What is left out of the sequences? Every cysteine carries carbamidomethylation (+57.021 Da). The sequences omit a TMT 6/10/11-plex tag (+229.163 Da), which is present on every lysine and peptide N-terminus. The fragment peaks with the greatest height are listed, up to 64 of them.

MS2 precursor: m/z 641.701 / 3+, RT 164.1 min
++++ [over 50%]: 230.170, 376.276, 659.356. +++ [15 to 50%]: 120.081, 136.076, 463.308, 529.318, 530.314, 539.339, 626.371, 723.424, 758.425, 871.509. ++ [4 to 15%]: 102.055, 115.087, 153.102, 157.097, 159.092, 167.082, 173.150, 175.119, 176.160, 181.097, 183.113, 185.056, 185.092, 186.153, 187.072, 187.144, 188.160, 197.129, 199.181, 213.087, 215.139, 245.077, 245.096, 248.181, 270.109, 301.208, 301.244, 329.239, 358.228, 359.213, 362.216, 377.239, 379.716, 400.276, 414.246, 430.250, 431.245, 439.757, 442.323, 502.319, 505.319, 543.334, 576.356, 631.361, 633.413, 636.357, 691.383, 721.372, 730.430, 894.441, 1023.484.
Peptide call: GSGVEVLITDPSYK
Confidence: 0.99
Elemental formula: C81[13C]8H145N17[15N]2O27
Theoretical neutral mass: 1922.0766 Da
Intensity explained: 62%
Bond coverage: 9 of 13
Measured neutral mass: 1922.081 Da
Annotation:
ion	m/z
imm E	102.055
imm Y	136.076
internal-GV	157.097
internal-PS-H2O	167.082
internal-PS	185.092
internal-IT-CO	187.144
internal-IT-H2O	197.129
internal-DP	213.087
internal-IT	215.139
tag ion	230.170
y4++	362.216
y1+	376.276
b3+	431.245
a4+	502.319
b4+	530.314
y2+	539.339
y3+	626.371
a5+	631.361
b5+	659.356
y4+	723.424
a6+	730.430
b6+	758.425
b7+	871.509

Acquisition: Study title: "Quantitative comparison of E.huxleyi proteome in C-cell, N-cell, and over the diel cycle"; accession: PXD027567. Sample from Emiliania huxleyi. The enzyme used for digestion was trypsin. Acquisition details: instrument Q Exactive HF, fragmentation HCD.